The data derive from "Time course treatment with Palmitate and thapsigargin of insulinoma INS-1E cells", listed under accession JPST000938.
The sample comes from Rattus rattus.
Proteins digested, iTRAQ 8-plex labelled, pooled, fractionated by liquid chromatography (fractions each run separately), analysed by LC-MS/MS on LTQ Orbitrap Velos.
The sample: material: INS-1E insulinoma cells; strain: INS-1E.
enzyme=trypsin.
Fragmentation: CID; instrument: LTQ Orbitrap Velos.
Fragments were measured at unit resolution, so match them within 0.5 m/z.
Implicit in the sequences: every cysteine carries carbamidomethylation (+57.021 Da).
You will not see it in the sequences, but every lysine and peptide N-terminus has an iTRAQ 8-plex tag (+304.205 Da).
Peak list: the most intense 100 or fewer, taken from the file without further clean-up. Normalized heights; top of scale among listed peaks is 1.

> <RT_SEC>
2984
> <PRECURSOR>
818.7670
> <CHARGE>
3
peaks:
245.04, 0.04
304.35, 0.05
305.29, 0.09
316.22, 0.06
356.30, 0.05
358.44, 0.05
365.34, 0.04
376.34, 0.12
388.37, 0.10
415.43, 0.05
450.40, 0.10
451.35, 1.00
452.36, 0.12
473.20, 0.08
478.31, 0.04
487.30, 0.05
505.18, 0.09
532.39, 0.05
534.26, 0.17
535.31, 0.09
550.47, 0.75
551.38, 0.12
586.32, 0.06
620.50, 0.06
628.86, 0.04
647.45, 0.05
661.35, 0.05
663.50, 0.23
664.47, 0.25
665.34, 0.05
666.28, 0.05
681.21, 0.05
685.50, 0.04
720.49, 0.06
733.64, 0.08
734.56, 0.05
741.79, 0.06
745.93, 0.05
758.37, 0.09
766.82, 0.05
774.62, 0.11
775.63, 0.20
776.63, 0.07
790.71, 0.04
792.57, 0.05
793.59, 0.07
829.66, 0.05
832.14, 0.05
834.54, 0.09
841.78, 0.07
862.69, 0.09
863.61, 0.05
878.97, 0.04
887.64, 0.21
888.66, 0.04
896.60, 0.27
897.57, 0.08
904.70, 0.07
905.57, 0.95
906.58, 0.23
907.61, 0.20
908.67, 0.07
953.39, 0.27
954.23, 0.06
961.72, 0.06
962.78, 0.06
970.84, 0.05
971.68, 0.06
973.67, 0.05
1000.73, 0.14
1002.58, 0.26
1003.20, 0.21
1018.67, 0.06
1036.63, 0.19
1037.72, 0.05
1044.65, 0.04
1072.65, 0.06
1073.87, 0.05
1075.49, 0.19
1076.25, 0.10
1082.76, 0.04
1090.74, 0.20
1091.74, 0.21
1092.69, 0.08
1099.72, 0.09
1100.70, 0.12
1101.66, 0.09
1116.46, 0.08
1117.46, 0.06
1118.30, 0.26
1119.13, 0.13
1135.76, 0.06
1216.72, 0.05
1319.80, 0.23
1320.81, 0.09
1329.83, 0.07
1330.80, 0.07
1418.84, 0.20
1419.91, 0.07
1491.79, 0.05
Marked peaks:
| m/z | ion |
|---|---|
| 451.35 | y1+ |
| 550.47 | y2+ |
| 663.50 | y3+ |
| 792.57 | y4+ |
| 907.61 | y5+ |
| 1036.63 | y6+ |
| 1135.76 | y7+ |
| 775.63 | y10++ |
| 376.34 | b1+ |
| 534.26 | b3+ |
| 720.49 | b5+ |
| 834.54 | b6+ |
| 905.57 | b7+ |
| 1319.80 | b10+ |
| 1418.84 | b11+ |
| 832.14 | b13++ |
| 896.60 | b14++ |
| 953.39 | b15++ |
| 532.39 | y2-H2O+ |
| 1018.67 | y6-H2O+ |
| 1216.72 | y8-H2O+ |
| 774.62 | b12++ or y4-H2O+ |
| 887.64 | b14-H2O++ or b7-H2O+ |
| 1002.58 | b8+ or b16++ |
| 452.36 | y1+ isotope |
| 551.38 | y2+ isotope |
| 906.58 | b7+ isotope |
| 908.67 | y5+ isotope |
| 1037.72 | y6+ isotope |
| 1320.81 | b10+ isotope |
| 1419.91 | b11+ isotope |
Possible identities:
- AGTGENAPW(+31.99)VVEDELVK, 85%
Modifications: dioxidation on W9
Precursor error: -4.4 ppm
Share of listed intensity explained: 55%
Backbone bonds with an ion: 12 of 16
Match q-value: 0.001
Protein match: Tyrosine-protein kinase BAZ1B (Baz1b, A6J0E2)
Location: 263-279
Neutral mass: 2453.279 Da
Stretches of unproven order: G2-T3, G4-E5, P8-V10